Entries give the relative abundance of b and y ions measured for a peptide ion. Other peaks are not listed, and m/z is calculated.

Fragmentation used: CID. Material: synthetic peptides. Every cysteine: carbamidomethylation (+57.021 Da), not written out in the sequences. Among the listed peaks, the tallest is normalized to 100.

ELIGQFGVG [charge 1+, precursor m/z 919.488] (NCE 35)
379.1976 3 y4
507.2562 3 y5
541.2980 11 b5
564.2776 13 y6
677.3617 17 y7
688.3665 25 b6
745.3879 13 b7
844.4564 100 b8

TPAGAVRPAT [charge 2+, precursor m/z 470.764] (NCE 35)
199.1077 23 b2
270.1448 27 b3
272.1661 1 y5++
288.1554 14 y3
307.6847 2 y6++
327.1663 8 b4
336.1954 2 y7++
371.7140 13 y8++
375.7165 5 b8++
398.2034 23 b5
411.2350 27 b9++
420.2403 100 y9++
444.2565 37 y4
497.2718 11 b6
543.3250 52 y5
614.3621 20 y6
653.3729 21 b7
671.3835 57 y7
742.4206 55 y8
821.4628 4 b9
839.4734 3 y9

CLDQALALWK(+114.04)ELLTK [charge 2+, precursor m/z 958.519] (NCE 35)
361.2445 13 y3
389.1489 17 b3
474.3286 13 y4
516.2979 2 y7++
517.2075 2 b4
572.8398 14 y8++
588.2446 5 b5
603.3712 27 y5
608.3585 9 y9++
657.3372 2 b10++
664.9005 9 y10++
700.4190 9 y11++
701.3287 16 b6
721.8585 14 b11++
764.4483 12 y12++
772.3658 34 b7
778.4005 16 b12++
821.9618 7 y13++
834.9425 23 b13++
845.5091 87 y6
878.5038 11 y14++
885.4499 42 b8
1031.5884 100 y7
1071.5292 23 b9
1144.6725 44 y8
1215.7096 49 y9
1313.6671 10 b10
1328.7937 42 y10
1399.8308 25 y11
1442.7097 9 b11
1527.8893 11 y12
1555.7937 11 b12
1642.9163 5 y13
1668.8778 20 b13
1769.9254 3 b14

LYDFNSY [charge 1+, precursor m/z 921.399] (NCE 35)
277.1547 4 b2
383.1561 7 y3
392.1816 36 b3
530.2245 17 y4
539.2500 25 b4
645.2515 22 y5
653.2930 65 b5
740.3250 100 b6
808.3148 4 y6

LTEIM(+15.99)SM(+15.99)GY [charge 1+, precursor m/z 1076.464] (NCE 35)
344.1816 9 b3
386.1380 11 y3
457.2657 7 b4
473.1701 37 y4
604.3011 58 b5
620.2054 100 y5
691.3331 24 b6
733.2896 68 y6
838.3685 84 b7
862.3321 23 y7
895.3900 58 b8
963.3798 6 y8

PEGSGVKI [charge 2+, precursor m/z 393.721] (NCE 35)
132.1019 10 y1
227.1026 41 b2
260.1969 23 y2
284.1241 11 b3
328.1741 7 b7++
359.2653 2 y3
371.1561 9 b4
416.2867 4 y4
428.1776 3 b5
503.3188 5 y5
527.2460 70 b6
560.3402 100 y6
655.3409 36 b7
689.3828 24 y7

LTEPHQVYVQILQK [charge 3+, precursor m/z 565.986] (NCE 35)
215.1390 11 b2
275.1714 2 y2
315.2027 1 y5++
344.1816 4 b3
353.6796 1 b6++
364.7369 3 y6++
388.2554 5 y3
403.2138 5 b7++
446.2686 3 y7++
484.7455 6 b8++
501.3395 7 y4
534.2797 8 b9++
559.8320 3 y9++
578.2933 1 b5
598.3090 7 b10++
628.3615 26 y10++
629.3981 22 y5
654.8510 7 b11++
676.8879 39 y11++
711.3930 4 b12++
728.4665 14 y6
741.4092 100 y12++
775.4223 10 b13++
791.9330 58 y13++
805.4203 3 b7
891.5298 12 y7
968.4836 3 b8
990.5983 3 y8
1067.5520 1 b9

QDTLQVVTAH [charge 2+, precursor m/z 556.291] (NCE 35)
227.1139 12 y2
244.0928 9 b2
327.6821 7 y6++
328.1616 83 y3
345.1405 4 b3
384.2242 5 y7++
427.2299 93 y4
434.7480 2 y8++
458.2245 13 b4
492.2614 3 y9++
526.2984 100 y5
586.2831 6 b5
654.3569 51 y6
685.3515 9 b6
767.4410 52 y7
784.4199 20 b7
868.4887 30 y8
885.4677 3 b8
956.5048 5 b9
983.5156 3 y9